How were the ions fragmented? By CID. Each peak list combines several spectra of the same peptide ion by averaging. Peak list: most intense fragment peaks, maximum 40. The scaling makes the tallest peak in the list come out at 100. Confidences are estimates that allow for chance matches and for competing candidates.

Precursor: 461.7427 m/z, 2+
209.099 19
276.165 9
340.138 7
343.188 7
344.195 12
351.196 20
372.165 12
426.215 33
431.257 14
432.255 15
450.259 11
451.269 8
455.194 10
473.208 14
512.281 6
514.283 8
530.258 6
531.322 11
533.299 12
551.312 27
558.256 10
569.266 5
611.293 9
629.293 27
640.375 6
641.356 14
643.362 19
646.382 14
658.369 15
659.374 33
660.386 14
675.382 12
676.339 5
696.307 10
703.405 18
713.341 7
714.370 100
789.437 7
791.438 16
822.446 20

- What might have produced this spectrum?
  1. AHYTVGFK (confident, 99%)

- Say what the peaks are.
  209.10 b2; 276.17 y5^2+; 351.20 y3; 372.17 b3; 426.22 y7^2+; 432.26 y4-18; 450.26 y4; 455.19 b4-18; 473.21 b4; 533.30 y5-18; 551.31 y5; 611.29 b6-18; 629.29 b6; 714.37 y6

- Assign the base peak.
  That's y6 at m/z 714.370, in other words the last 6 residues (YTVGFK), charge 1+.

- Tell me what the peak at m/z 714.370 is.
  m/z 714.370 = y6; the last 6 residues (YTVGFK), charge 1+.

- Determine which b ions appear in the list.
  b2, b3, b4 and b6.